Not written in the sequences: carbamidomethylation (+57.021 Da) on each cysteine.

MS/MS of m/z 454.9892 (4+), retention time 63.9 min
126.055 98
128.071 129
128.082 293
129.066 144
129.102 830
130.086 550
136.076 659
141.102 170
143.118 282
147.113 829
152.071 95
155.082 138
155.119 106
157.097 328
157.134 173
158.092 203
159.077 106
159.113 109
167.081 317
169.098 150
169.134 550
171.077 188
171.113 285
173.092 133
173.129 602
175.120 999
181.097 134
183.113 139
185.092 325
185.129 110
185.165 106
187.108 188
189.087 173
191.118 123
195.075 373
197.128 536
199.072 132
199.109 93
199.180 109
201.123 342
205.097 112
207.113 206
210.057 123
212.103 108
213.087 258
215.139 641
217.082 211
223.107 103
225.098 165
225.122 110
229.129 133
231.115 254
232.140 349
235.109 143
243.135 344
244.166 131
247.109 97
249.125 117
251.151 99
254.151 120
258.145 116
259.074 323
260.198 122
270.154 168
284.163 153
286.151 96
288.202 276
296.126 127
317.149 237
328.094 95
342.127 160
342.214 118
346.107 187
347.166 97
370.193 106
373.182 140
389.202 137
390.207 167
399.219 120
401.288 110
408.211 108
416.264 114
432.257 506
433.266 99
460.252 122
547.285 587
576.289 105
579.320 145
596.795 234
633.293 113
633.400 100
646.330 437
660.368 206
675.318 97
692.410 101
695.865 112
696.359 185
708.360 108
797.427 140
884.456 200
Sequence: IESPVVNGHSHIN(+0.98)GSLR
Assignment confidence: very high, 99%
Modifications: deamidation on N13
Calculated monoisotopic mass: 1815.9228 Da
Error: +2.7 ppm
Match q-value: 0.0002
Source protein: Small-subunit processome Utp12 domain-containing protein (CELE_T10B5.3, O76407)
Protein positions: 24-40
Protein's organism: Caenorhabditis elegans
Observed mass: 1815.928 Da
Labelled peaks:
  158.09 y1-NH3
  175.12 y1
  215.14 a2
  225.12 b2-H2O
  243.14 b2
  258.15 internal-GSL
  284.16 internal-SPV
  288.20 y2
  399.22 y7++
  432.26 y4
  547.29 y5
  596.80 y11++
  646.33 y12++
  660.37 y6
  695.87 y13++
  797.43 y7
  884.46 y8

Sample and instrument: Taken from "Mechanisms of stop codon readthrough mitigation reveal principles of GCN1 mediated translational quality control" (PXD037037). Species listed for the study: Caenorhabditis elegans and Homo sapiens. The proteins had been digested by trypsin. Spectra from Q Exactive HF, fragmentation method HCD.